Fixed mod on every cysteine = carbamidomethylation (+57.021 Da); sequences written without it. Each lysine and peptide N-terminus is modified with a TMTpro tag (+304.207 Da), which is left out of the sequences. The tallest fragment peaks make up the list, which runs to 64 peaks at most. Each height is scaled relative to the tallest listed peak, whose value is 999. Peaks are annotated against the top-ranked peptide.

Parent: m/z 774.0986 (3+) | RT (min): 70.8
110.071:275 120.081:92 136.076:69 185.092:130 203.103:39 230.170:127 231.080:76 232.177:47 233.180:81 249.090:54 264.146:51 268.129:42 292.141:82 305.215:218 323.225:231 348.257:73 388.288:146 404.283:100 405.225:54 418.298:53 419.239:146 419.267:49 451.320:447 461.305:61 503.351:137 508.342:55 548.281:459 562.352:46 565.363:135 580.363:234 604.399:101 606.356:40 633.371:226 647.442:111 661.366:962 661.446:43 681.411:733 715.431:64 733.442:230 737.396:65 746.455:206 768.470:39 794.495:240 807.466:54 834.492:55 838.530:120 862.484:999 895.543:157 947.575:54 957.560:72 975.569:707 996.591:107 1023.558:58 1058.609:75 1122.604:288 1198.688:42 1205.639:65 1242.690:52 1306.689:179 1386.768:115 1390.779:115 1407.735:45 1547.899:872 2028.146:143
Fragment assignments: 185.092 internal-TT-H2O, 203.103 internal-TT, 231.080 internal-M(+15.99)T-H2O, 249.090 internal-M(+15.99)T, 305.215 whole tag, 404.283 b1, 451.320 y1, 503.351 b2, 562.352 y2-H2O, 580.363 y2, 604.399 b3, 681.411 y3, 715.431 b4-H2O, 733.442 b4, 794.495 y4, 834.492 a5, 862.484 b5, 895.543 y5, 947.575 a6, 957.560 b6-H2O, 975.569 b6, 996.591 y6, 1058.609 b7-CH4SO, 1122.604 b7, 1198.688 y8, 1205.639 b8-H2O, 1306.689 b9-H2O, 1407.735 b10-H2O
ID: VVTEEIM(+15.99)TTTTITEK
Reliability: 0.99
Lower-ranked matches: nothing close
Monoisotopic mass: 2319.2740 Da
Error: -0.0 ppm
Cleavages seen: 13 of 14
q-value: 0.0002
Observed mass: 2319.274 Da
Order not shown by the fragments: none

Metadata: Sample origin: Rattus norvegicus. Conditions of this sample: material: hippocampus; time: aged (70 weeks old at start); tmt mix: ethanol gavage and water gavage rats; fraction: 21. Peptides were produced with trypsin as the protease. Mass spectrometer: Q Exactive HF.